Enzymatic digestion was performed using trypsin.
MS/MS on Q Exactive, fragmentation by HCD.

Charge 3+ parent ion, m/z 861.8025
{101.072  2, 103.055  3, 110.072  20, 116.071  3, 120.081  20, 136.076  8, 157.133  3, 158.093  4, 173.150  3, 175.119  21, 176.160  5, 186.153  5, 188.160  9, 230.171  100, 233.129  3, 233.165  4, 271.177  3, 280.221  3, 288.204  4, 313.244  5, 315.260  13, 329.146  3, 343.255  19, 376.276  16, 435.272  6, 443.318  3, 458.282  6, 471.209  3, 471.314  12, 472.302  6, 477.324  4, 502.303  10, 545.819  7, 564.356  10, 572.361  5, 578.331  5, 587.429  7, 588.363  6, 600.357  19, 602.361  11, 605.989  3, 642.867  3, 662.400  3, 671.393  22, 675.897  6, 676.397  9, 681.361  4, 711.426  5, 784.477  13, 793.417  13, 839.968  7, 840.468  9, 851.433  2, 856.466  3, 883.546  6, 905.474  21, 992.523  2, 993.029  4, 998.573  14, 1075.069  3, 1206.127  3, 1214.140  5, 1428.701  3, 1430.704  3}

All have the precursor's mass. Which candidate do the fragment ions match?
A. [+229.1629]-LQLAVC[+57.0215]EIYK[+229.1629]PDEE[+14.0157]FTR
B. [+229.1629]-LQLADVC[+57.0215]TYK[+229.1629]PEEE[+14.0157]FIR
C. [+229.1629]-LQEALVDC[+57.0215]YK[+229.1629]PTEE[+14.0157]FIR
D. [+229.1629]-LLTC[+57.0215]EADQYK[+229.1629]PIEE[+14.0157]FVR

Best fit: C
Matches (b and y ions) = 3 for A, 7 for B, 16 for C and 2 for D.

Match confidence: 0.85
Peak identities: y1 = 175.119, y2 = 288.204, y3 = 435.272, y4 = 578.331, y7 = 905.474, y10(2+) = 793.417, y14(2+) = 992.523, b1 = 343.255, b2 = 471.314, b3 = 600.357, b4 = 671.393, b5 = 784.477, b6 = 883.546, b7 = 998.573, b10(2+) = 839.968, b14(2+) = 1075.069, y1-NH3 = 158.093, y2-NH3 = 271.177, a1 = 315.260, a2 = 443.318, a3 = 572.361, int QEA = 329.146, int PTEE[+14.0157] = 471.209, int C[+57.0215]YK[+229.1629] = 681.361, imm(Q) = 101.072, imm(F) = 120.081, imm(Y) = 136.076, whole tag = 230.171, b10(2+)+i = 840.468, y14(2+)+i = 993.029